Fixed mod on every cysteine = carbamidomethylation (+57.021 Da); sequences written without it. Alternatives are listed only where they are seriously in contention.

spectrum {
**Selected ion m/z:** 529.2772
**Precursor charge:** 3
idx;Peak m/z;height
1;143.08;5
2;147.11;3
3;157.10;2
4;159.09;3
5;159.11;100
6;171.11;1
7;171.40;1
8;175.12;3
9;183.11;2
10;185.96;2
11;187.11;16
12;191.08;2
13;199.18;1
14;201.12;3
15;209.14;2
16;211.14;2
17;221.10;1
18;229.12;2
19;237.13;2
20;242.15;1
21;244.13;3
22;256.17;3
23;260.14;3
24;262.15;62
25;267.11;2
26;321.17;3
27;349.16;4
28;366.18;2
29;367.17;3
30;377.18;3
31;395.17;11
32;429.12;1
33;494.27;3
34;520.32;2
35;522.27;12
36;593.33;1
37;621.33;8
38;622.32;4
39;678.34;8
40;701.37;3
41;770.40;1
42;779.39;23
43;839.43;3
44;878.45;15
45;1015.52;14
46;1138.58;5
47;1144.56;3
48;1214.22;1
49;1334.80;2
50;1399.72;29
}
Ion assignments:
175.12  y(1) +R
262.15  y(2) +S
377.18  y(3) +N[+0.9840]
678.34  y(6) +SLT
779.39  y(7) +T
878.45  y(8) +V
1015.52  y(9) +H
1144.56  y(10) +E
622.32  y(11)²⁺ +V
1399.72  y(13) +GV
187.11  b(2) +SV
244.13  b(3) +G
159.11  a(2)
157.10  int. VG
183.11  int. VT-H2O
201.12  int. VT
209.14  int. HV-CO
229.12  int. VE
237.13  int. HV
256.17  int. VGV
267.11  int. EH
366.18  int. VEH
What it could be:
* SVGVVEHVTSLTN[+0.9840]SR [0.99]
Calculated mass: 1584.8107 Da
Precursor error: -0.6 ppm
Matched intensity: 77%
From protein: Acetyl-CoA carboxylase (pod-2, H2L0M0)
Order not fixed by the main ion series: S1-V2, S10-T12

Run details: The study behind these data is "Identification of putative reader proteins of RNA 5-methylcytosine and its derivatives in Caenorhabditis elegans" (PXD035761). The origin of the sample is Caenorhabditis elegans. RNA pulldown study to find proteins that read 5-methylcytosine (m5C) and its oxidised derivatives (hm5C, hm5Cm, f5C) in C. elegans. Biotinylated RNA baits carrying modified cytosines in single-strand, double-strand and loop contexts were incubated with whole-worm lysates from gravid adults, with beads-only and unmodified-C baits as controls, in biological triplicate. Sample details: material: whole worm lysate, RNA bait pulldown; time: gravid adult; medium: NGM plates with E. coli HB101. The proteins had been digested by trypsin. Source instrument: Q Exactive. The software merged each recognised isotope cluster into one peak at charge 1.